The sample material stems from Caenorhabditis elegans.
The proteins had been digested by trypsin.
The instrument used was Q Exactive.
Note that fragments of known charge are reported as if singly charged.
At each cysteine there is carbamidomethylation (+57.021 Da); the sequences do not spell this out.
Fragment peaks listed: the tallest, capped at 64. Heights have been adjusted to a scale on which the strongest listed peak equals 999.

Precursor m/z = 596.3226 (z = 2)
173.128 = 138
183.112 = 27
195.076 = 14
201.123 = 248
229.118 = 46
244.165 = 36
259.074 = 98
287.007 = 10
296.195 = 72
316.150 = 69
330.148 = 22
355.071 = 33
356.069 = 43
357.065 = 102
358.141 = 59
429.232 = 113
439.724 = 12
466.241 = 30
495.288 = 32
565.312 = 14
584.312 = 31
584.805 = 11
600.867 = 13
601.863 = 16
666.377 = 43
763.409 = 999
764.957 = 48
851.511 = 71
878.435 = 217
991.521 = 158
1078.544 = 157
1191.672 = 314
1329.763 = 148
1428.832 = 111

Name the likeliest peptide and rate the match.
ISLDPTVQYR [99%]

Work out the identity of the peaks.
- 173.128: a2
- 183.112: b2-H2O
- 201.123: b2
- 229.118: int LD
- 296.195: b3-H2O
- 316.150: int SLD
- 429.232: b4
- 439.724: y7^2
- 466.241: y3
- 565.312: y4
- 763.409: y6
- 878.435: y7
- 991.521: y8
- 1078.544: y9

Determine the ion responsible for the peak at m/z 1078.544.
m/z 1078.544 is y9: the last 9 residues (SLDPTVQYR), charge 1+.